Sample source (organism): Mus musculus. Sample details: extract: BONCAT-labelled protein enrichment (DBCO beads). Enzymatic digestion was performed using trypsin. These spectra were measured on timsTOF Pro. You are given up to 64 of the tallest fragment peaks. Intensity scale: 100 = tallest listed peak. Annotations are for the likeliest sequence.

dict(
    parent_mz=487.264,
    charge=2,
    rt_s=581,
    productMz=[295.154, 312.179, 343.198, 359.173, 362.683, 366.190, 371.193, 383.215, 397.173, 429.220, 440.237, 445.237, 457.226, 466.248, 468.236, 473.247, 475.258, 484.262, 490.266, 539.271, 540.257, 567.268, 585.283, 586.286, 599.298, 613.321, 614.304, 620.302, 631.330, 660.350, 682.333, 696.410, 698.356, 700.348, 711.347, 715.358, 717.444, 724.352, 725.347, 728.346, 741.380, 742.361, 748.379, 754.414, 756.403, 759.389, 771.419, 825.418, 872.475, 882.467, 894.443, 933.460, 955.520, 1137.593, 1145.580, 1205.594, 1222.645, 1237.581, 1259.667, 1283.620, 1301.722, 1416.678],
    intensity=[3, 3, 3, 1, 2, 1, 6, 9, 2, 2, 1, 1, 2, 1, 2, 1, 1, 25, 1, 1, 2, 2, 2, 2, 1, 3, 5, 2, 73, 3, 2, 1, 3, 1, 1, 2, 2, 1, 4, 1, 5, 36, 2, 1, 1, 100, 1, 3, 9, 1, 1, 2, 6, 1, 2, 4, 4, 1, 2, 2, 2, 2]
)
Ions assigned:
- 312.179: y2
- 383.215: y3
- 484.262: y4
- 631.330: y5
- 759.389: y6
- 872.475: y7
- 343.198: b3
- 490.266: b4
- 295.154: y2-NH3
- 366.190: y3-NH3
- 466.248: y4-H2O
- 613.321: y5-H2O
- 614.304: y5-NH3
- 741.380: y6-H2O
- 742.361: y6-NH3
- 371.193: y6-H2O 2+
Best hit: TLQFTAHR
Confidence in the match: 99%
Not ruled out: none
Mods: none | Molecular formula: C43H68N14O12 | Calculated mass: 972.5141 Da | Matched intensity: 76% | Cleavages seen: 6 of 7 | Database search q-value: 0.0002 | Protein match: ADP-ribosylation factor GTPase-activating protein 1 (Arfgap1, Q9EPJ9) | Residues the ladder does not order: H7-R8